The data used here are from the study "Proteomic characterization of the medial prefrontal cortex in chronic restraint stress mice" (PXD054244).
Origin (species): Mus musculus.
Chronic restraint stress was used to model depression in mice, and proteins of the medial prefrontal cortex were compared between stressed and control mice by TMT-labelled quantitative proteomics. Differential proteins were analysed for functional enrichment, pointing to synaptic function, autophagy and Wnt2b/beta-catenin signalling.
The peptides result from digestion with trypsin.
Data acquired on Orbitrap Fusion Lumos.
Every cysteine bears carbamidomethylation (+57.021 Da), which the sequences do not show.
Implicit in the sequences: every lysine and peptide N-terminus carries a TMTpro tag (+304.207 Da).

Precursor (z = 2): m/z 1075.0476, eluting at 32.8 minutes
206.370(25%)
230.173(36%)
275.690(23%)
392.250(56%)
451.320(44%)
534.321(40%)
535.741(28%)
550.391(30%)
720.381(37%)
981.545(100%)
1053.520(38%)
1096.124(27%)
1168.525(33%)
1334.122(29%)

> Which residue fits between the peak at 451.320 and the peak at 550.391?
Between the peaks lies a gap of 99.071, matching valine (V), for which the residue mass is 99.068.

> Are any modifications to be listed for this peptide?
No reportable modification.

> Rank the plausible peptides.
SAAGEFADDPCSSVK
Reliability: firm

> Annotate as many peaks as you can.
y1 +K at 451.320, y2 +V at 550.391, y6 at 981.545, b1 +S at 392.250, b3 +AA at 534.321, b5 +GE at 720.381, b8 +FAD at 1053.520, b9 +D at 1168.525

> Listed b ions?
b1, b3, b5, b8 and b9.

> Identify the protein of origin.
Catenin alpha-1 (Ctnna1, P26231), residues 106 to 120.

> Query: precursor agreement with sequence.
Taking 1075.0400 as the calculated m/z, the error equals +7.1 ppm.

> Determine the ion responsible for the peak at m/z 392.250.
That's b1 at m/z 392.250, in other words the first residue (S), charge 1+.